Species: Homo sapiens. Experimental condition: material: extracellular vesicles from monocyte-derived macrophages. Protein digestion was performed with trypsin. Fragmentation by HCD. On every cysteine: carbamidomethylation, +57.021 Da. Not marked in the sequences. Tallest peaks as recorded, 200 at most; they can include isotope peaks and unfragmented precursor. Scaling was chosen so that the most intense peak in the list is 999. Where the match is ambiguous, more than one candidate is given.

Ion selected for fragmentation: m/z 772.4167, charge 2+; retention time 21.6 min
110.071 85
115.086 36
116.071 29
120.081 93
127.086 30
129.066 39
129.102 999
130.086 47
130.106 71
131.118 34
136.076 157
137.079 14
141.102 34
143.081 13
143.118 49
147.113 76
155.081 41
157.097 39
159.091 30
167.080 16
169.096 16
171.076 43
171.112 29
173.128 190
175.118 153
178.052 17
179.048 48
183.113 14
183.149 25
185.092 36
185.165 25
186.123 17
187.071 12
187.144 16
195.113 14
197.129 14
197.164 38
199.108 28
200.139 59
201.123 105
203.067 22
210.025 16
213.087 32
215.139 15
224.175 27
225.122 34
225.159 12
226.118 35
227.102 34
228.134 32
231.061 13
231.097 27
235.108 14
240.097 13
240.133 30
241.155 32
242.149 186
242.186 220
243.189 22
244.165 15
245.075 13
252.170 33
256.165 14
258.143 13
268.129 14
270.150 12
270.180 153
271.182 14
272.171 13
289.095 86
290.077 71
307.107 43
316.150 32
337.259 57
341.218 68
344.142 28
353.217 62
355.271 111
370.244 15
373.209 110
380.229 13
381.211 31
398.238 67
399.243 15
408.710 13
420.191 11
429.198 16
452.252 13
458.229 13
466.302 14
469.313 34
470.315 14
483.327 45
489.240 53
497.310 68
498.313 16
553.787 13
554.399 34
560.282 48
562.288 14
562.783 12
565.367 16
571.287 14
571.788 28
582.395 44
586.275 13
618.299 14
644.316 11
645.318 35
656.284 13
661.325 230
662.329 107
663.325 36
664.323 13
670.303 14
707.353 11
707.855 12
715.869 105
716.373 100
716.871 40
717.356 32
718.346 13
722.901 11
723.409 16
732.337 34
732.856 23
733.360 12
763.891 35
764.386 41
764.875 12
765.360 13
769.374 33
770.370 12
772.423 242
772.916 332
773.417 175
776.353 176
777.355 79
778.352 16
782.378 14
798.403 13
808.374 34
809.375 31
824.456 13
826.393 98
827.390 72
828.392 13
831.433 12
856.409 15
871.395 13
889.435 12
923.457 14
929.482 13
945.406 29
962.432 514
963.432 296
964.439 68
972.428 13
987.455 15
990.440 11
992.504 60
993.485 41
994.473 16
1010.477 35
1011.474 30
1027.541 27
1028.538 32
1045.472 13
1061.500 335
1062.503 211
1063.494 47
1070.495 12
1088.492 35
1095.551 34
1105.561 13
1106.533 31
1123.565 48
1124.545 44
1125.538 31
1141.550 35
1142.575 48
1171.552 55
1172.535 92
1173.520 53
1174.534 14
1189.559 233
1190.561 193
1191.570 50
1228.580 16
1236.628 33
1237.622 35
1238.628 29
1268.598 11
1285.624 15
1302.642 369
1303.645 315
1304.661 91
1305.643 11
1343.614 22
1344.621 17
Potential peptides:
- IKLQVWDTAGQER (0.99)
Calculated mass: 1542.8154 Da | Precursor mass error: +2.2 ppm | Cleavages seen: 10 of 12 | Protein match: Ras-related protein Rab-13 (RAB13, P51153) | Location: 57-69 | Measured neutral mass: 1542.819 Da | Order not fixed by the main ion series: G10-E12
Assignments: 175.118 y1+, 489.240 y4+, 560.282 y5+, 661.325 y6+, 776.353 y7+, 962.432 y8+, 1061.500 y9+, 1189.559 y10+, 1302.642 y11+, 715.869 y12++, 242.186 b2+, 355.271 b3+, 483.327 b4+, 582.395 b5+, 945.406 y8-NH3+, 1171.552 y10-H2O+, 1172.535 y10-NH3+, 586.275 y10-H2O++, 1285.624 y11-NH3+, 707.353 y12-NH3++, 224.175 b2-H2O+, 225.159 b2-NH3+, 337.259 b3-H2O+, 466.302 b4-NH3+, 565.367 b5-NH3+, 554.399 a5+, 341.218 internal LQV, 370.244 internal KLQ, 469.313 internal KLQV, 159.091 imm(W), 243.189 b2+ isotope, 470.315 internal KLQV isotope, 662.329 y6+ isotope, 707.855 y12-NH3++ isotope, 716.373 y12++ isotope, 716.871 y12++ 2nd isotope, 777.355 y7+ isotope, 778.352 y7+ 2nd isotope, 963.432 y8+ isotope, 964.439 y8+ 2nd isotope, 1062.503 y9+ isotope, 1190.561 y10+ isotope, 1191.570 y10+ 2nd isotope, 1303.645 y11+ isotope